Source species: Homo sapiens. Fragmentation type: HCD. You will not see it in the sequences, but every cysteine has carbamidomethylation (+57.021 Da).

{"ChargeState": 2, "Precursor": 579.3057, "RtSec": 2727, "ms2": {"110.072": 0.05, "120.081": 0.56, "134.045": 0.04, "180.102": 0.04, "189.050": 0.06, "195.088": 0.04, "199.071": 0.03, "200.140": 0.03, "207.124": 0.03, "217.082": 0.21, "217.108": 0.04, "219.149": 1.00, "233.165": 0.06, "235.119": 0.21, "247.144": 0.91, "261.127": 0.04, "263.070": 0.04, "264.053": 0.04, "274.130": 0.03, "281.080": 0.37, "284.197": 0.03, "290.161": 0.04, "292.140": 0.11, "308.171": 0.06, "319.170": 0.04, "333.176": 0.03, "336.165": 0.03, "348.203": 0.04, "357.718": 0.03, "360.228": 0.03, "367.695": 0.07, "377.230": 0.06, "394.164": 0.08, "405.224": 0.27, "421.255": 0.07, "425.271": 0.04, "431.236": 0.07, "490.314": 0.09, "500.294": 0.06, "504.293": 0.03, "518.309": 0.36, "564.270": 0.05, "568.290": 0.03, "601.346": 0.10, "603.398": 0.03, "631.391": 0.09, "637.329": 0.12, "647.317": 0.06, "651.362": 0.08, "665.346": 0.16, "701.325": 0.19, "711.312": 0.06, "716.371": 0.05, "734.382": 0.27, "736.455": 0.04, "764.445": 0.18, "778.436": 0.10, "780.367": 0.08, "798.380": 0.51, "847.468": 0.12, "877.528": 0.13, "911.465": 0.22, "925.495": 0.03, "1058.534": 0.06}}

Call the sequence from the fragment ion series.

From precursor m/z 579.3057 and charge 2+, the neutral mass comes to 1156.597 Da.

y fragments, read from the C-terminus, starting with one water and one proton (19.018):
y1 134.045: +115.027 = D
y2 281.080: +147.035 = M(+15.99)
y3 394.164: +113.084 = L/I
y5 564.270: +170.106 = tentatively A + V, or G + L/I, order unknown
y6 701.325: +137.055 = H
y7 798.380: +97.055 = P
y8 911.465: +113.085 = L/I
y9 1058.534: +147.069 = F
End of the y ladder to MH+: 99.07 = V

We read the b series from the N-terminus, starting from a proton (1.007):
b2 247.144: +246.137 = tentatively F + V, order unknown
b3 360.228: +113.084 = L/I
b 651.362: +291.134 = tentatively Q + Y, order unknown
b 764.445: +113.083 = L/I
b 877.528: +113.083 = L/I
MH+ less water exceeds the last b ion by 262.07, corresponding to tentatively D + M(+15.99), or M + M, order unknown

From b 651.362, y 564.270 and the neutral mass: 57.02 = G

It matches VFIPHGLIM(ox)D, which is 1156.595 Da by calculation. The masses do not tell L from I, so that choice is not read from the ladders.

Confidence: 99%
Fragment annotation:
110.07  H immonium
120.08  F immonium
134.05  y1
195.09  int(HG)
207.12  int(PH-CO)
217.08  y2-CH4SO
219.15  a2
235.12  int(PH)
247.14  b2
261.13  int(IM(ox))
263.07  y2-H2O
281.08  y2
284.20  int(GLI)
292.14  int(PHG)
308.17  int(HGL)
348.20  int(IPH)
360.23  b3
394.16  y3
405.22  int(IPHG)
421.26  int(HGLI)
518.31  int(PHGLI)
564.27  y5
637.33  y6-CH4SO
651.36  b6
665.35  int(PHGLIM(ox))
701.33  y6
734.38  y7-CH4SO
736.46  a7
764.45  b7
780.37  y7-H2O
798.38  y7
847.47  y8-CH4SO
877.53  b8
911.47  y8
1058.53  y9